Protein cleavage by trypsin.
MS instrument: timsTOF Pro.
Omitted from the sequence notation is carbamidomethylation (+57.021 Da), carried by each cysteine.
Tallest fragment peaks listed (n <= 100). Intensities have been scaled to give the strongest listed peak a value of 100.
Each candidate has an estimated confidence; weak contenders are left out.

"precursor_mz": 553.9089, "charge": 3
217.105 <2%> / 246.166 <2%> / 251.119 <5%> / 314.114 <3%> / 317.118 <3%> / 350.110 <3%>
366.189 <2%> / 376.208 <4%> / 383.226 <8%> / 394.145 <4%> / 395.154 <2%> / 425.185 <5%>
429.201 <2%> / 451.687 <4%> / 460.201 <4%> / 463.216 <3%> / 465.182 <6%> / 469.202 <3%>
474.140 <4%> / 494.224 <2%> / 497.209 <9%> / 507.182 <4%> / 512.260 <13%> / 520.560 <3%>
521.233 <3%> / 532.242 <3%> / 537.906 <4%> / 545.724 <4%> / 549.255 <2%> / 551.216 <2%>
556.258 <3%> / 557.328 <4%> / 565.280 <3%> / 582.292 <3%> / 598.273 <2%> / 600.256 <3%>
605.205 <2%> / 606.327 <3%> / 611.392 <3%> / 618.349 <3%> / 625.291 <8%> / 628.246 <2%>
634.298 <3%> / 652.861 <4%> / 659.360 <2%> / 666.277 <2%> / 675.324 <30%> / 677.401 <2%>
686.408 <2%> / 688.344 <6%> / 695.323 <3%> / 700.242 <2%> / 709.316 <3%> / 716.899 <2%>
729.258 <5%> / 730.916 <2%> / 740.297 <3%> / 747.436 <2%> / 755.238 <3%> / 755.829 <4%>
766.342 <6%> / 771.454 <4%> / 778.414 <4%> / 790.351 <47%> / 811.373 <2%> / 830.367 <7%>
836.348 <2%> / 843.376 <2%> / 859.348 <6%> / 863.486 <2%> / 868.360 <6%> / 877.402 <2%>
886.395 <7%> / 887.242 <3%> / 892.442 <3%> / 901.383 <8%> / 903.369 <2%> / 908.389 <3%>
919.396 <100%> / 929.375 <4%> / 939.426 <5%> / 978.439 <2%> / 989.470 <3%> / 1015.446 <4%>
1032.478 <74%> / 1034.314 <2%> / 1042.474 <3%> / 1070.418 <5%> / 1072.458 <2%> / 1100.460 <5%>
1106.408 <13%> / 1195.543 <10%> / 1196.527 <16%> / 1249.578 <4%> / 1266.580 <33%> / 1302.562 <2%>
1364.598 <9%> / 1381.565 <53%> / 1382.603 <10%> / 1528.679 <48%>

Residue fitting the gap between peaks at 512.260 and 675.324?
The gap amounts to 163.064; the matching residue is tyrosine (Y) at residue mass 163.063.

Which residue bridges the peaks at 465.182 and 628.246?
The spacing comes out at 163.064. That corresponds to tyrosine (Y), residue mass 163.063.

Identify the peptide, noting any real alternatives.
  MFDAYLEDYEHAR 99%

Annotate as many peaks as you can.
512.26 y4, 675.32 y5, 790.35 y6, 919.40 y7, 460.20 y7 2+, 1032.48 y8, 1195.54 y9, 598.27 y9 2+, 1266.58 y10, 1528.68 y12, 394.15 b3, 465.18 b4, 628.25 b5, 366.19 y3-NH3, 901.38 y7-H2O, 451.69 y7-NH3 2+, 1015.45 y8-NH3, 251.12 a2, 830.37 prec 2+, 497.21 internal FDAY

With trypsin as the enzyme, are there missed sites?
Zero missed sites.

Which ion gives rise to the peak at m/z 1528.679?
The peak at m/z 1528.679 comes from y12, that is, the last 12 residues (FDAYLEDYEHAR), charge 1+.

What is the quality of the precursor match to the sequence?
From the calculated m/z, 553.9084, an error of +0.8 ppm follows.

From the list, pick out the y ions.
y4, y5, y6, y7, y8, y9, y10 and y12.